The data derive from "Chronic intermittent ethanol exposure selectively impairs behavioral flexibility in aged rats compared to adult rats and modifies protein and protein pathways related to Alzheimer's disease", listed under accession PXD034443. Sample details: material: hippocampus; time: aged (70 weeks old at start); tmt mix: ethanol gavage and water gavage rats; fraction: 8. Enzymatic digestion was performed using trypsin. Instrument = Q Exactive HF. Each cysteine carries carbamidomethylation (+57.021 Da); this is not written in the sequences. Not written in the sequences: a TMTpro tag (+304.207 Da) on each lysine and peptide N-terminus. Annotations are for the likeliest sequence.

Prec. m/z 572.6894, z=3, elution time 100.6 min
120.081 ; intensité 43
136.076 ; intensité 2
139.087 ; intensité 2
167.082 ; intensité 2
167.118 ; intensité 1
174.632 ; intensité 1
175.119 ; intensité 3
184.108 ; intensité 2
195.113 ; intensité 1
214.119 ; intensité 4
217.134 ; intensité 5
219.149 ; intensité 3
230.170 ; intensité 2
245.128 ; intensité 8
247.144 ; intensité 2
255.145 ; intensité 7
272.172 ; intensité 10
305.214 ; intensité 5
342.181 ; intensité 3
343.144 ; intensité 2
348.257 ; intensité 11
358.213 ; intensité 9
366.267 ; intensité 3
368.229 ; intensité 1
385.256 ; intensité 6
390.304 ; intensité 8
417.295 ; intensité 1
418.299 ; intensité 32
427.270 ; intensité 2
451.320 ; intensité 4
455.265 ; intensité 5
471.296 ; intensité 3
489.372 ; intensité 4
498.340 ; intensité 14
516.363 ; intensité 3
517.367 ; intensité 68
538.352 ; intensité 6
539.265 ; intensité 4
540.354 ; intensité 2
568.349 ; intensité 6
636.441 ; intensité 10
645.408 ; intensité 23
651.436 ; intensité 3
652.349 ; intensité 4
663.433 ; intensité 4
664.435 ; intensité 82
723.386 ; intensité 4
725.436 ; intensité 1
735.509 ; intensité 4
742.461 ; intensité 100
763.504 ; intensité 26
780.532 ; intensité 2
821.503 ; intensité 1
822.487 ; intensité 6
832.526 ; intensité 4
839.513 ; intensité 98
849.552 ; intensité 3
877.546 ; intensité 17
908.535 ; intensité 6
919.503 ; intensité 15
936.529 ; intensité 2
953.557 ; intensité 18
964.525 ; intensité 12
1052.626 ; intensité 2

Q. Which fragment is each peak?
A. y1 = 175.119, y2 = 272.172, y3 = 385.256, y4 = 498.340, y5 = 645.408, y6 = 742.461, y7 = 839.513, y8 = 953.557, y9 = 1052.626, b1 = 418.299, b2 = 517.367, b3 = 664.435, b4 = 763.504, b5 = 877.546, y2-NH3 = 255.145, y3-NH3 = 368.229, y6-NH3 = 725.436, y7-NH3 = 822.487, y8-NH3 = 936.529, a1 = 390.304, a2 = 489.372, a3 = 636.441, a4 = 735.509, a5 = 849.552, internal PP-CO = 167.118, internal PP = 195.113, internal VN = 214.119, internal PF-CO = 217.134, internal VF-CO = 219.149, internal PF = 245.128, internal VF = 247.144, internal PPF = 342.181, internal PFL = 358.213, internal PPFL = 455.265, internal PFLL = 471.296, internal PPFLL = 568.349, F immonium = 120.081, intact tag = 305.214

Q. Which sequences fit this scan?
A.
1. LVFVNPPFLLPR | 99%

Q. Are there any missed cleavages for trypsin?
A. None.

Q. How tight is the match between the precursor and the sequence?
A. Theoretical m/z = 572.6892, thus error = +0.3 ppm.

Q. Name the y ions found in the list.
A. y1, y2, y3, y4, y5, y6, y7, y8 and y9.

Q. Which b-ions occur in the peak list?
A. b1, b2, b3, b4 and b5.